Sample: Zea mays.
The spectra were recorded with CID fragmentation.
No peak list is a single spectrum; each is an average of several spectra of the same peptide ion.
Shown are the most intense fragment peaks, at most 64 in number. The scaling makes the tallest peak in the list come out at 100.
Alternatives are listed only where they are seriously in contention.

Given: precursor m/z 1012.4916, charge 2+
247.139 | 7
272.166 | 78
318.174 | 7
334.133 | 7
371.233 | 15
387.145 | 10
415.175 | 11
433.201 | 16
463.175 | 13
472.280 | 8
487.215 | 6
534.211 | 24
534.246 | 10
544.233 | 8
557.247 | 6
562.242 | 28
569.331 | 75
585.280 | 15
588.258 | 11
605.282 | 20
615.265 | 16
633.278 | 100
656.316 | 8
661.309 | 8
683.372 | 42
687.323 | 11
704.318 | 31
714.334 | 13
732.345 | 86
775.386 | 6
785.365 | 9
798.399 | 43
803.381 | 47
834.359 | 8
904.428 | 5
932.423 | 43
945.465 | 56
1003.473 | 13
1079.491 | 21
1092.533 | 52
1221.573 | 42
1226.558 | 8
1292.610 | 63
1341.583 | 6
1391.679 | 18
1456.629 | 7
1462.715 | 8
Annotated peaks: 272.17 is y2+ +PR, 371.23 is y3+ +V, 472.28 is y4+ +T, 569.33 is y5+ +P, 683.37 is y6+ +N, 798.40 is y7+ +D, 945.47 is y8+ +F, 1092.53 is y9+ +F, 1221.57 is y10+ +E, 1292.61 is y11+ +A, 1391.68 is y12+ +V, 1462.72 is y13+ +A, 247.14 is b2+ +VF, 318.17 is b3+ +A, 433.20 is b4+ +D, 562.24 is b5+ +E, 633.28 is b6+ +A, 732.35 is b7+ +V, 803.38 is b8+ +A, 932.42 is b9+ +E, 1079.49 is b10+ +F, 1226.56 is b11+ +F, 1341.58 is b12+ +D, 544.23 is b5-H2O+, 615.27 is b6-H2O+, 714.33 is b7-H2O+, 785.37 is b8-H2O+, 534.25 is a5+, 605.28 is a6+, 775.39 is a8+, 904.43 is a9+, 1003.47 is p-H2O++, 334.13 is int FAD, 387.15 is int ADEA, 415.18 is int DEAV, 463.18 is int FADE
Peptide matches: {"VFADEAVAEFFDNPTVPR": "high, 99%"}
Matched intensity: 88%; Order not fixed by the main ion series: V1-F2, P17-R18